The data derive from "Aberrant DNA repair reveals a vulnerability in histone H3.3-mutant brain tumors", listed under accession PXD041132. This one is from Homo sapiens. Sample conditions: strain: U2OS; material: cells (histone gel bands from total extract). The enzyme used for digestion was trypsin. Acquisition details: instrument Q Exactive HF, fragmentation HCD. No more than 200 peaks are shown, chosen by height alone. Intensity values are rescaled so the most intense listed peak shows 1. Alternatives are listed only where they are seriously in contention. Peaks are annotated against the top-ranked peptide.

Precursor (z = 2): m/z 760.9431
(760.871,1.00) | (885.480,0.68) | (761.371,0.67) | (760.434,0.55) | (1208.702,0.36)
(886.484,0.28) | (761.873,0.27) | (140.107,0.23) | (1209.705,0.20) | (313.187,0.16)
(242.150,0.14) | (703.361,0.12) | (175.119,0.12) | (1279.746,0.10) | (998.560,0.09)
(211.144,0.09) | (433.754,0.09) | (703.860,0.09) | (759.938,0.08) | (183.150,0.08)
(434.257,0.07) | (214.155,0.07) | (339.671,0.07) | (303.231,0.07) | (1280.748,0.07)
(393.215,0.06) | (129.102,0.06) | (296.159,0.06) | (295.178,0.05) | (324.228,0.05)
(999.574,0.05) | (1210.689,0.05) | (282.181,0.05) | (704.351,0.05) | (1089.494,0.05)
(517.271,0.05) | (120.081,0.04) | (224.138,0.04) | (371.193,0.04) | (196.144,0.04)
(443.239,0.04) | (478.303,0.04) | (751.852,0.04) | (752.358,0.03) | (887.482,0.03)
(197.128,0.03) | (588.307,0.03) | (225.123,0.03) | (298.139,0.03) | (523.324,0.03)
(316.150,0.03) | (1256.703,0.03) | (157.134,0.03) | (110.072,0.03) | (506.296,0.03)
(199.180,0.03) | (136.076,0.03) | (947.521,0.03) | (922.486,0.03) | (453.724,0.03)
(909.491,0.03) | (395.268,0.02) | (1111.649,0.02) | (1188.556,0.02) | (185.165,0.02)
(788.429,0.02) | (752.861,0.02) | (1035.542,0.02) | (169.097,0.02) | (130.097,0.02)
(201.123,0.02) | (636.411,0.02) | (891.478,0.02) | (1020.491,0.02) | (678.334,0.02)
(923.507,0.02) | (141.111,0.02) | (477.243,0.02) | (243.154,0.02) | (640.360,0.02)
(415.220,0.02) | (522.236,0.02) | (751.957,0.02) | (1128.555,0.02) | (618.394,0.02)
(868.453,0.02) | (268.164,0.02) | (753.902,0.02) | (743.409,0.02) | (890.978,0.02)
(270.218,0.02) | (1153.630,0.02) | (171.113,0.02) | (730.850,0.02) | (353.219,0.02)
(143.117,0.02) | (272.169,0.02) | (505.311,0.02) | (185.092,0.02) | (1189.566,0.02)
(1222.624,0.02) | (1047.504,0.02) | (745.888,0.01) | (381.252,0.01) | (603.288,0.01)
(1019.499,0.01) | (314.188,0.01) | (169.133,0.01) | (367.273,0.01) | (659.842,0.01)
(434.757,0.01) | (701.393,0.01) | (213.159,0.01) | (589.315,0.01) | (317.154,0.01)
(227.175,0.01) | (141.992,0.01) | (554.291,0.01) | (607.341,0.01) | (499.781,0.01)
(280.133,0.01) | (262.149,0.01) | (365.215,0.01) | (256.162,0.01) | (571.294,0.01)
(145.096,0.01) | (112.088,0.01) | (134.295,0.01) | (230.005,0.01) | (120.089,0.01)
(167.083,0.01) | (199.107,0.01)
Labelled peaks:
175.119 y1 +R
517.271 y5
588.307 y6 +A
701.393 y7 +L
788.429 y8 +S
885.480 y9 +P
443.239 y9++
998.560 y10 +L
499.781 y10++
1111.649 y11 +L
1208.702 y12 +P
1279.746 y13 +A
640.360 y13++
242.150 b2 +QL
313.187 b3 +A
523.324 b5 +PL
636.411 b6 +L
571.294 y6-NH3
868.453 y9-NH3
224.138 b2-H2O
225.123 b2-NH3
295.178 b3-H2O
296.159 b3-NH3
393.215 b4-NH3
505.311 b5-H2O
506.296 b5-NH3
618.394 b6-H2O
214.155 a2
167.083 internal PS-H2O
169.097 internal AP
183.150 internal PL-CO
185.092 internal PS
199.180 internal LL-CO
201.123 internal SL
211.144 internal PL
227.175 internal LL
282.181 internal LAP
324.228 internal PLL
395.268 internal LAPL
112.088 Imm-R-NH3
243.154 b2 13C
314.188 b3 13C
589.315 y6 13C
886.484 y9 13C
887.482 y9 13C2
1209.705 y12 13C
1280.748 y13 13C
Rank 1: QLAPLLPSLAPSSAR (prob. 99%)
Formula: C68H117N19O20
Matched intensity: 41%
Cleavages seen: 10 of 14
Protein's organism: Homo sapiens
Precursor neutral mass: 1519.872 Da
Order not shown by the fragments: Q1-L2, P11-A14
Likely co-fragmented peptide: DSIVAELDREMSR [z=2] - y2 262.149, b3 316.150, b4 415.220, y4 522.236, y5 678.334, b10 1128.555